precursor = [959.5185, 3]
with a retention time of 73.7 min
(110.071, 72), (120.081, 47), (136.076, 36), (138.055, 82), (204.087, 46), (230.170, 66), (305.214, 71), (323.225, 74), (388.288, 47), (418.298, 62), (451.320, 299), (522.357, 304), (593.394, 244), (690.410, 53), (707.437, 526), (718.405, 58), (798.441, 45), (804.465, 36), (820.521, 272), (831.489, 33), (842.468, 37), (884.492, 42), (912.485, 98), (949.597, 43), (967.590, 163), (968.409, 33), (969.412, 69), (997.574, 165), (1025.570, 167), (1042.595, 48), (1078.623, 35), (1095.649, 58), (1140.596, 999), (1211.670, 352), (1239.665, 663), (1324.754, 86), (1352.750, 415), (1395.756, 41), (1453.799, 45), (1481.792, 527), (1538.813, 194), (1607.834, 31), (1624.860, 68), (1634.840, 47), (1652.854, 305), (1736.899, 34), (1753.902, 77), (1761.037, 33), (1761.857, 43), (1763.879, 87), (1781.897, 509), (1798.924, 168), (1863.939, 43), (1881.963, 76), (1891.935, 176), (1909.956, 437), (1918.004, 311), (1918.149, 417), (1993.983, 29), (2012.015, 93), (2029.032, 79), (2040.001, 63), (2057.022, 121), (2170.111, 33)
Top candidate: [+304.2071]-LGEH[+57.0215]NIDVLEGNEQFINAAK[+304.2071]
Confidence in the match: likely
Fragment annotation:
* 1140.596 = b7
* 1239.665 = b8
* 1481.792 = b10
* 707.437 = y4
* 1781.897 = b13
* 1909.956 = b14
* 1352.750 = b9
* 1211.670 = a8
* 1652.854 = b12
* 522.357 = y2
* 451.320 = y1
* 820.521 = y5
* 593.394 = y3
* 1538.813 = b11
* 1891.935 = b14-H2O
* 1025.570 = b6
* 997.574 = a6
* 967.590 = y6
* 2057.022 = b15
* 912.485 = b5
* 1763.879 = b13-H2O
* 1324.754 = a9
* 2029.032 = a15
* 1753.902 = a13
* 1881.963 = a14
* 110.071 = imm. H
* 305.214 = cleaved tag
* 1624.860 = a12
* 2040.001 = b15-NH3
* 418.298 = b1
* 1095.649 = y7
* 690.410 = y4-NH3
* 1634.840 = b12-H2O
* 120.081 = imm. F
* 1453.799 = a10
* 798.441 = b4
* 884.492 = a5
* 1395.756 = y10
* 1078.623 = y7-NH3
* 2170.111 = b16

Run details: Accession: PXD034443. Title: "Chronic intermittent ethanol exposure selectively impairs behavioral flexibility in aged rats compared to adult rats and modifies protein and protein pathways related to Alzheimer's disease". The material is from Rattus norvegicus. Experimental condition: material: hippocampus; time: young adult (8 weeks old at start); tmt mix: ethanol gavage and water gavage rats; fraction: 21. Cleavage enzyme: trypsin. The instrument in this experiment was Q Exactive HF.